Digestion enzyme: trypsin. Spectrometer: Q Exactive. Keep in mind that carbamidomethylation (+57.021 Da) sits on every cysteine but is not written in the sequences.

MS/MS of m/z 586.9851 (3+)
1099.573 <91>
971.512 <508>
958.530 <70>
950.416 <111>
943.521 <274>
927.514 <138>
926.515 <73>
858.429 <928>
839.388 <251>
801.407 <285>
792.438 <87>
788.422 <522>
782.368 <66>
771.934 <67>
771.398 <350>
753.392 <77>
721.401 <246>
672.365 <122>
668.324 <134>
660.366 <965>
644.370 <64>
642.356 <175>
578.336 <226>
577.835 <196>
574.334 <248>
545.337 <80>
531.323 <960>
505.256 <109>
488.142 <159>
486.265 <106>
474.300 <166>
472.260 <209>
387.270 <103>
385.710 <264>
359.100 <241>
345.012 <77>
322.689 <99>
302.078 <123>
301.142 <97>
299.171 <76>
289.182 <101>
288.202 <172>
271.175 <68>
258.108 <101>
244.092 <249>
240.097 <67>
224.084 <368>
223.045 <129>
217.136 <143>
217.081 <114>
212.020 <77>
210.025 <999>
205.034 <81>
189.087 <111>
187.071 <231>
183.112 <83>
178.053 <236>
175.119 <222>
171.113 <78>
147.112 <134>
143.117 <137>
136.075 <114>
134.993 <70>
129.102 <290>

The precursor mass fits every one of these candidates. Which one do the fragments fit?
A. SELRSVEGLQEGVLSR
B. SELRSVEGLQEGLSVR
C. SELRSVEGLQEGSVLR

SELRSVEGLQEGSVLR, choice C.

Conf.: 0.99
Assigned peaks:
ion	m/z
y6	660.366
y5	531.323
b8	858.429
y7	788.422
b9	971.512
y7-NH3	771.398
b7	801.407
a9	943.521
y7-H2O++	385.710
int EG	187.071
y1	175.119
y6-H2O	642.356
y2	288.202
y4	474.300
int GL-CO	143.117
b6	672.365
b2	217.081
a2	189.087
b4	486.265
y3	387.270
int QE	258.108
b10	1099.573
int GL	171.113
int GLQ	299.171
y9	958.530
y2-NH3	271.175
int QE-H2O	240.097
y14++	771.934
a6	644.370